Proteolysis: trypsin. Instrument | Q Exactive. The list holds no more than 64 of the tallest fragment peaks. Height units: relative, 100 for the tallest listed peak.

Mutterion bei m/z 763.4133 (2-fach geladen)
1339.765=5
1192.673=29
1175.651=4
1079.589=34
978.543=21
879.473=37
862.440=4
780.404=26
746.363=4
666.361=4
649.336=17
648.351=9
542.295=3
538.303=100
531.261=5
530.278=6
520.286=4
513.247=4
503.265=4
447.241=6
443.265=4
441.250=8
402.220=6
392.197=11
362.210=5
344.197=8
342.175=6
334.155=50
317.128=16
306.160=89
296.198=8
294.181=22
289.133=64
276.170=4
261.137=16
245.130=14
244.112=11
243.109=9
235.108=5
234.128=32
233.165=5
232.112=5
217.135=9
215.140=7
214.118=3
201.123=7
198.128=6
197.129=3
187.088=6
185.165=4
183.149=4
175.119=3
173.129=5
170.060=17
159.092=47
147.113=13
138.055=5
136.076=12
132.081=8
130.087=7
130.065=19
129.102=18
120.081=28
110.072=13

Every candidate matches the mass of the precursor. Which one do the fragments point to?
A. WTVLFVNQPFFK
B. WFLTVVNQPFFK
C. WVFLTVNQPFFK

Chosen: B (WFLTVVNQPFFK).

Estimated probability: 99%
Matched peaks: 120.081 (immonium F) | 129.102 (y1-H2O) | 130.087 (y1-NH3) | 147.113 (y1) | 159.092 (immonium W) | 173.129 (internal TV-CO) | 197.129 (internal LT-H2O) | 201.123 (internal TV) | 214.118 (internal VN) | 215.140 (internal LT) | 217.135 (internal PF-CO) | 243.109 (internal NQ) | 245.130 (internal PF) | 276.170 (y2-H2O) | 294.181 (y2) | 306.160 (a2) | 334.155 (b2) | 342.175 (internal VNQ) | 344.197 (internal FLT-H2O) | 362.210 (internal FLT) | 392.197 (internal PFF) | 441.250 (y3) | 447.241 (b3) | 530.278 (b4-H2O) | 538.303 (y4) | 649.336 (y5-NH3) | 666.361 (y5) | 780.404 (y6) | 862.440 (y7-NH3) | 879.473 (y7) | 978.543 (y8) | 1079.589 (y9) | 1175.651 (y10-NH3) | 1192.673 (y10)